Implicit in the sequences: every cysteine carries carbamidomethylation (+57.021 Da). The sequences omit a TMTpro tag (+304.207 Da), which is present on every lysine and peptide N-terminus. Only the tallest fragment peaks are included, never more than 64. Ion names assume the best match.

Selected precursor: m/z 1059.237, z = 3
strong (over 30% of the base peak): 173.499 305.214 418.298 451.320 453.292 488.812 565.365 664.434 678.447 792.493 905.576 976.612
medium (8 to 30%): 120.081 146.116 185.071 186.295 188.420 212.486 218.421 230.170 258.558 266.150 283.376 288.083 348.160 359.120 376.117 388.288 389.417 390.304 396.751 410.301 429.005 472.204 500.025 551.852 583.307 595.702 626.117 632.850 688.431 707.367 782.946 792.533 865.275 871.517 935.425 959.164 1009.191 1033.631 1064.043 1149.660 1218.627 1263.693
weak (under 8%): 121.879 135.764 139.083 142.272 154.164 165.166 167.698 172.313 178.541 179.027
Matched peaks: 451.320 [y1] | 678.447 [y3] | 453.292 [y5^2] | 418.298 [b1] | 565.365 [b2] | 664.434 [b3] | 792.493 [b4] | 905.576 [b5] | 976.612 [b6] | 1033.631 [b7] | 1263.693 [b9] | 390.304 [a1] | 288.083 [int(GDD)] | 359.120 [int(AGDD)] | 376.117 [int(DME)] | 120.081 [imm F] | 305.214 [cleaved tag]
Peptide matches:
  LFVQLAGDDMEVSATELM[Oxidation]NILNK, probability 60%
  LFVQLAGDDM[Oxidation]EVSATELMNILNK, probability 35%
The doubt is over which residue is modified.

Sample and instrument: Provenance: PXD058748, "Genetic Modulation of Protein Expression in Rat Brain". Sample from Rattus norvegicus. Recorded for this sample: material: whole brain. The proteins were cleaved with trypsin. The instrument in this experiment was Orbitrap Fusion; ions were fragmented by HCD.